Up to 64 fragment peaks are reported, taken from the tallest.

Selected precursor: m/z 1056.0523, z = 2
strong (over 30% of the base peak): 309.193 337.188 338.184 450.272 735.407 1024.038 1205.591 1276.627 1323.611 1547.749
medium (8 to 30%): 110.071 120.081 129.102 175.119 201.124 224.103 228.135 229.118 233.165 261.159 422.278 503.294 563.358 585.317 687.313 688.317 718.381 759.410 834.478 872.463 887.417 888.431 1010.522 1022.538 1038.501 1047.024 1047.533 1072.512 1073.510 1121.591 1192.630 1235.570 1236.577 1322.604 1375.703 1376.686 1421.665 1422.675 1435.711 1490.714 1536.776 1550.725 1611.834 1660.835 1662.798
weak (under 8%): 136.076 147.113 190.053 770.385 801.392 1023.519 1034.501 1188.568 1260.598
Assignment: KFGEITNEAVSFLGDSLQR
Match confidence: 0.90
Modifications: none
Molecular formula: C93H147N25O31
Monoisotopic mass: 2110.0695 Da
Explained intensity: 15%
Bond coverage: 7 of 18
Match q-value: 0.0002
Protein match: Protein furry homolog-like (FRYL, O94915)
Protein positions: 2720-2738
Observed mass: 2110.090 Da
Residues the ladder does not order: K1-I5, N7-E8, S11-D15, S16-Q18
Peak annotations: 175.12 = y1, 503.29 = y4, 1022.54 = y9, 1121.59 = y10, 1192.63 = y11, 1435.71 = y13, 1536.78 = y14, 1072.51 = b10-NH3, 1047.02 = precursor-H2O++, 1047.53 = precursor-NH3++, 120.08 = imm. F, 1073.51 = b10-NH3 isotope

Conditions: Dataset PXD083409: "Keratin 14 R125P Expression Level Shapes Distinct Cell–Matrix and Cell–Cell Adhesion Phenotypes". The sample originates from Homo sapiens. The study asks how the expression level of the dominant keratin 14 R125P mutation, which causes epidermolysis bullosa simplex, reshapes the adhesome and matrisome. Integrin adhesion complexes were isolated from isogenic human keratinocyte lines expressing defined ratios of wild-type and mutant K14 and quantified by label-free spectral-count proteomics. The sample: material: integrin adhesion complexes from keratinocytes; time: 72 h culture; extract: DTBP-crosslinked integrin adhesion complex isolation, in-gel trypsin digestion. enzyme=trypsin. Measured on Q Exactive HF.